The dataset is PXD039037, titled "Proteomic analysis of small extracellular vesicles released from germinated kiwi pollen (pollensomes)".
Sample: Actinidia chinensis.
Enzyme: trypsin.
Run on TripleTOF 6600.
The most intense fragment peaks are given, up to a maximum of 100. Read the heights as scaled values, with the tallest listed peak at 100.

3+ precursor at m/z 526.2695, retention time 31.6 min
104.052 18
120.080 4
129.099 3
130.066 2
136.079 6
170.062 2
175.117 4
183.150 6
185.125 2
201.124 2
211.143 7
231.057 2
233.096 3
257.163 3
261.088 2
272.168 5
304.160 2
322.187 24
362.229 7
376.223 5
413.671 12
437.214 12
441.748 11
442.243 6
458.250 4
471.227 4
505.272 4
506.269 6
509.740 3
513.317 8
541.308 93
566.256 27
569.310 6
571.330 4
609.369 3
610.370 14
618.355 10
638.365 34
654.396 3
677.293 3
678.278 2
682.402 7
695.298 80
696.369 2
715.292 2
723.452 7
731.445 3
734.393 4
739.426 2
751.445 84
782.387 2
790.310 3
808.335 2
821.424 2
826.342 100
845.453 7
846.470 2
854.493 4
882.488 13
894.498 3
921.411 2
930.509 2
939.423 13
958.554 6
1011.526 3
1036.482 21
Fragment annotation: 104.05 (immonium M); 120.08 (immonium F); 175.12 (y1); 183.15 (int. PL-CO); 211.14 (int. PL); 233.10 (int. ME-CO); 261.09 (int. ME); 322.19 (y2); 376.22 (b7^2); 413.67 (y6^2); 437.21 (y3); 441.75 (b8^2); 442.24 (b4); 471.23 (int. PLME); 506.27 (b9^2); 509.74 (y8-H2O^2); 513.32 (a5); 541.31 (b5); 566.26 (y4); 610.37 (a6); 638.37 (b6); 677.29 (y5-H2O); 678.28 (y5-NH3); 695.30 (y5); 715.29 (int. PLMEED); 723.45 (a7); 751.45 (b7); 808.34 (y6-H2O); 826.34 (y6); 854.49 (a8); 882.49 (b8); 921.41 (y7-H2O); 939.42 (y7); 1011.53 (b9); 1036.48 (y8)
Rank 1: LRDGVPLMEEDFR
How sure: very likely
Lower-ranked matches: nothing close
Mods: none; Theoretical neutral mass: 1575.7715 Da; Precursor mass error: +9.6 ppm; Matched intensity: 85%; Bonds covered: 9 of 12; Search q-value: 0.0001; Protein match: UDP-glucuronate decarboxylase (CEY00_Acc03670, A0A2R6RTC5); Species: Actinidia chinensis; Neutral mass: 1575.787 Da